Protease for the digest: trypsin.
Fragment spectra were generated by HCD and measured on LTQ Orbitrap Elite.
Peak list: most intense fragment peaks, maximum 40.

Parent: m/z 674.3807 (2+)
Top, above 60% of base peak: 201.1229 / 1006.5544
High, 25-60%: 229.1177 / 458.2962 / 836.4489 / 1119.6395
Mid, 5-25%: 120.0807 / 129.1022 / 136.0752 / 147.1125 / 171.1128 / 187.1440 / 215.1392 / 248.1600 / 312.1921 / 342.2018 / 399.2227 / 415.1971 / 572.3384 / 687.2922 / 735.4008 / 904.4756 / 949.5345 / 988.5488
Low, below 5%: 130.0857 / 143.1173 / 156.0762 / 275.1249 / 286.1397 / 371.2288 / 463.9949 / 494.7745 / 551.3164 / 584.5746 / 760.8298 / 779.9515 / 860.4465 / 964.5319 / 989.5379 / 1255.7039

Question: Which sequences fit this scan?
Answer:
#1 DIIGLTYNPLTK (confidence 0.99)

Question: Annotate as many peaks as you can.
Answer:
* 129.1022 = y1-H2O
* 130.0857 = y1-NH3
* 136.0752 = immonium Y
* 143.1173 = internal-IG-CO
* 147.1125 = y1
* 171.1128 = internal-IG
* 187.1440 = internal-LT-CO
* 201.1229 = a2
* 215.1392 = internal-LT
* 229.1177 = b2
* 248.1600 = y2
* 312.1921 = internal-PLT
* 342.2018 = b3
* 371.2288 = a4
* 399.2227 = b4
* 458.2962 = y4
* 494.7745 = y9-H2O^2
* 551.3164 = y10-H2O^2
* 572.3384 = y5
* 735.4008 = y6
* 836.4489 = y7
* 949.5345 = y8
* 988.5488 = y9-H2O
* 1006.5544 = y9
* 1119.6395 = y10

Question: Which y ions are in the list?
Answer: y1, y2, y4, y5, y6, y7, y8, y9 and y10.

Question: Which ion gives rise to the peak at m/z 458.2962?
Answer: The peak at m/z 458.2962 comes from y4, that is, the last 4 residues (PLTK), charge 1+.